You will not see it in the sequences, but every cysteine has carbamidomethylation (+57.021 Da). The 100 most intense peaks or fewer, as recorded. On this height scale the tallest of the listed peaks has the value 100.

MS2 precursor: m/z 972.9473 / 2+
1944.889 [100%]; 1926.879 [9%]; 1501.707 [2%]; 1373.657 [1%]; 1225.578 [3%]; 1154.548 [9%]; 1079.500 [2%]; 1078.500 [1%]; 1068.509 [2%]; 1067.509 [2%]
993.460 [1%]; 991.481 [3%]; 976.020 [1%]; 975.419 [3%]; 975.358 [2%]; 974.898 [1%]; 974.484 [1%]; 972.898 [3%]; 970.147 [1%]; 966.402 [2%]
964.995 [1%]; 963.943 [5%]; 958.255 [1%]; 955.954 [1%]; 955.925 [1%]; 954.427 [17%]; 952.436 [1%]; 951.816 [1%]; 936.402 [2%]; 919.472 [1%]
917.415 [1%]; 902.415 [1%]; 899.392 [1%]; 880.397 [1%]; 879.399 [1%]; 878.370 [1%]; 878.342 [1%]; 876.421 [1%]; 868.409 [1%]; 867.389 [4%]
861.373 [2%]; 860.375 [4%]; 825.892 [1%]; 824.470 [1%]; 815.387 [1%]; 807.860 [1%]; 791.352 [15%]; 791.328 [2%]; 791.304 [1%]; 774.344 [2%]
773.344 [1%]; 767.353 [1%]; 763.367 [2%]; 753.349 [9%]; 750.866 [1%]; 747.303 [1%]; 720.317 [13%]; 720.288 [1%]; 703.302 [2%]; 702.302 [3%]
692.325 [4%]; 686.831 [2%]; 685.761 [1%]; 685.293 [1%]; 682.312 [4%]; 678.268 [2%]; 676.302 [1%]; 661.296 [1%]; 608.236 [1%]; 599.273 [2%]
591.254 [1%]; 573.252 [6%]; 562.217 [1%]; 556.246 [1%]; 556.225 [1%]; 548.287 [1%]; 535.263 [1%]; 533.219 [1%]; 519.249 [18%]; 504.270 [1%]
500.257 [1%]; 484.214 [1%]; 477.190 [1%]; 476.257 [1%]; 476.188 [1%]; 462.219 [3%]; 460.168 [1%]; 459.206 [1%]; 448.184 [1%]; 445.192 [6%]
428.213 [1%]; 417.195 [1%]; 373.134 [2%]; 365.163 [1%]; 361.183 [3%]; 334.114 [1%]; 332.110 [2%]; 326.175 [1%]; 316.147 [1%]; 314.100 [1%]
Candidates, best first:
1. LSDEQFASISNAYGTDAR (firm, 99%)
Modified residues: none
Calculated monoisotopic mass: 1943.8861 Da
Mass error: -3.1 ppm
Taxon: Akkermansia muciniphila
Precursor neutral mass: 1943.880 Da
Ion assignments: 361.183 y3, 519.249 y5, 682.312 y6, 753.349 y7, 867.389 y8, 954.427 y9, 1067.509 y10, 1154.548 y11, 1225.578 y12, 686.831 y13++, 750.866 y14++, 815.387 y15++, 316.147 b3, 445.192 b4, 573.252 b5, 720.317 b6, 791.352 b7, 991.481 b9, 1078.500 b10, 936.402 y9-H2O, 556.225 b5-NH3, 702.302 b6-H2O, 773.344 b7-H2O, 860.375 b8-H2O, 417.195 a4, 692.325 a6, 963.943 p-H2O++, 1944.889 p, 314.100 internal SDE-H2O, 332.110 internal SDE, 373.134 internal DEQ, 460.168 internal SDEQ, 703.302 b6-H2O isotope, 861.373 b8-H2O isotope, 1068.509 y10 isotope

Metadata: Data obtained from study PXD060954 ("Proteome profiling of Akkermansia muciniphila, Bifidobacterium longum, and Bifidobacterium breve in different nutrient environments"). Species of origin: Akkermansia muciniphila ATCC BAA-835. The study asks how glycans shape growth and protein expression of Akkermansia muciniphila, Bifidobacterium breve and Bifidobacterium longum in monoculture and pairwise co-culture. Cultures were grown anaerobically for 24 h in BHI base medium alone or with glucose + N-acetylglucosamine, mucin or arabinoxylan, with three biological replicates each, and analysed by label-free proteomics. Sample details: strain: ATCC BAA-835; treatment: monoculture; medium: BHI base medium; material: cell pellet; time: 24 h. Protein cleavage by trypsin. Measurements were performed with timsTOF Pro as the instrument.